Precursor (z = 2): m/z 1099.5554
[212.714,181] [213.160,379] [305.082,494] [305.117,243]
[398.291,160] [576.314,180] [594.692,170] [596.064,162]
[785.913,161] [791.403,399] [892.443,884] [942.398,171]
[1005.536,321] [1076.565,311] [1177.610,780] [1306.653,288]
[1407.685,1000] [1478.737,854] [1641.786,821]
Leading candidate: VLADGTYATETALTSQSTAAAR (near certain, 99%)
Modified residues: none; Calculated monoisotopic mass: 2197.0863 Da; Share of listed intensity explained: 78%; Backbone bonds with an ion: 11 of 21; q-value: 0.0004; Precursor neutral mass: 2197.096 Da; Residues the ladder does not order: V1-L2, A3-T6, S15-Q16, S17-R22
Interpreted peaks: b(14) 1407.685, b(9) 892.443, y(15) 1478.737, y(16) 1641.786, y(12) 1177.610, b(8) 791.403, b(2) 213.160, y(10) 1005.536, y(11) 1076.565, b(13) 1306.653, y(6) 576.314

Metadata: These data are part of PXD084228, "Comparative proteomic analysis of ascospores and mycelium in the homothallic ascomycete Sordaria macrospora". This one is from Sordaria macrospora. Sample details: genotype: wild type; medium: SWG medium. Cleavage enzyme: trypsin. Fragmentation was carried out by HCD, with Q Exactive HF as the instrument.